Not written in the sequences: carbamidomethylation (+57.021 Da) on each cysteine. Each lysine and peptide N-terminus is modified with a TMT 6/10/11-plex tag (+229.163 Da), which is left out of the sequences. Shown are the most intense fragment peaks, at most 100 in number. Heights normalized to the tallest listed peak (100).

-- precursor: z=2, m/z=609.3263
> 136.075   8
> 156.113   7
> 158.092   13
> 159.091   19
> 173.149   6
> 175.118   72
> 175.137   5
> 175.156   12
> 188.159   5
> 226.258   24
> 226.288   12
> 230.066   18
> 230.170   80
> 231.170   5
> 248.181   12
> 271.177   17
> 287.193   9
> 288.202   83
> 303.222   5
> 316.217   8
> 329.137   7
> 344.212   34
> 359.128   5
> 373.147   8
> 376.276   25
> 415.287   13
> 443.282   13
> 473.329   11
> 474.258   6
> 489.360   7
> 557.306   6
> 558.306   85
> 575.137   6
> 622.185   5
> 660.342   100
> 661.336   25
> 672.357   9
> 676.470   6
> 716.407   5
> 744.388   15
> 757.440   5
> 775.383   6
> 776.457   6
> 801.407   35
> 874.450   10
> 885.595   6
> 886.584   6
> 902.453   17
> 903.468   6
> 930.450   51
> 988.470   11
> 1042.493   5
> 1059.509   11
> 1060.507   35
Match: NVDWGEIR [confident]
Molecular formula: C51[13C]4H85N14[15N]O16
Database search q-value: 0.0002
Protein: N-acetylgalactosaminyltransferase 7 (GALNT7, Q86SF2)
Observed mass: 1216.638 Da
Labelled peaks: y1 +R 175.118, y2 +I 288.202, y4 +GE 474.258, y5 +W 660.342, y6 +D 775.383, y7 +V 874.450, b1 +N 344.212, b2 +V 443.282, b3 +D 558.306, b4 +W 744.388, b5 +G 801.407, b6 +E 930.450, y1-NH3 158.092, y2-NH3 271.177, a1 316.217, a2 415.287, a6 902.453, internal WGE 373.147, imm W 159.091, cleaved tag 230.170, cleaved tag iso1 231.170

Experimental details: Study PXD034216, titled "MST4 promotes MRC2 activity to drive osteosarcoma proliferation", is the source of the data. Source species: Homo sapiens. Recorded for this sample: strain: SaOS-2; material: osteosarcoma cells; tmt mix: MST4 overexpression and empty vector control, three replicates each. Proteins were subjected to digestion with trypsin. Acquired on Orbitrap Fusion with HCD.